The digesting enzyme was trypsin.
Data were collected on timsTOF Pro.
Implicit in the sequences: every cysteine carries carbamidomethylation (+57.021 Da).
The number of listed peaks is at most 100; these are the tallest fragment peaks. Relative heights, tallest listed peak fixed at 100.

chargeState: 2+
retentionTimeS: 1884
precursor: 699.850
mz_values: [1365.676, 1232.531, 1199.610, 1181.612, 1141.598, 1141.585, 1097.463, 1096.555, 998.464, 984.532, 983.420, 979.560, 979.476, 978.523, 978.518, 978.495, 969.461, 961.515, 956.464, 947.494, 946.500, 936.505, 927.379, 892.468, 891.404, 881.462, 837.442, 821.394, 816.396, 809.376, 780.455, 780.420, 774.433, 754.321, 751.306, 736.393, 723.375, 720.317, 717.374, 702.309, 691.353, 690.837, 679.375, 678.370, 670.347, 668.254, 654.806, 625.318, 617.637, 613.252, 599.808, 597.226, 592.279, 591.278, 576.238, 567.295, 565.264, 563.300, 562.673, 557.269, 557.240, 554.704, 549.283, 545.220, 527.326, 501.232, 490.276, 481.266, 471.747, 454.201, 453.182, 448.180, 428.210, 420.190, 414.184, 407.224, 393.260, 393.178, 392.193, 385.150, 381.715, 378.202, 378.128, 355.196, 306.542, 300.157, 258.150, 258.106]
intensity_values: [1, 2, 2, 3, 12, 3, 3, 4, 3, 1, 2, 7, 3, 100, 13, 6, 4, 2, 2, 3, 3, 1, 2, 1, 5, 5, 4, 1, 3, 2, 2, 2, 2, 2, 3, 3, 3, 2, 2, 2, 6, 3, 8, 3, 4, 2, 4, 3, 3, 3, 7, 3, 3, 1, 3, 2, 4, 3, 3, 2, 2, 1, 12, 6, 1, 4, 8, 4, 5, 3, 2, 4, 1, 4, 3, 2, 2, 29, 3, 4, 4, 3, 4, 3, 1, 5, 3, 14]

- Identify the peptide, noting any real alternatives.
  1. AQ(+0.98)GYPTTIIYDR (prob. 98%)

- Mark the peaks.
  - y8, 978.523
- b3, 258.106
- y5, 679.375
- y10++, 599.808
- y7, 881.462
- y6-H2O++, 381.715
- precursor-H2O++, 690.837
- y9, 1141.585
- b7, 720.317
- b7-H2O, 702.309
- y6, 780.420

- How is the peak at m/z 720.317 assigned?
  At m/z 720.317: b7, corresponding to the first 7 residues (AQGYPTT), charge 1+.

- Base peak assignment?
  That's y8 at m/z 978.523, in other words the last 8 residues (PTTIIYDR), charge 1+.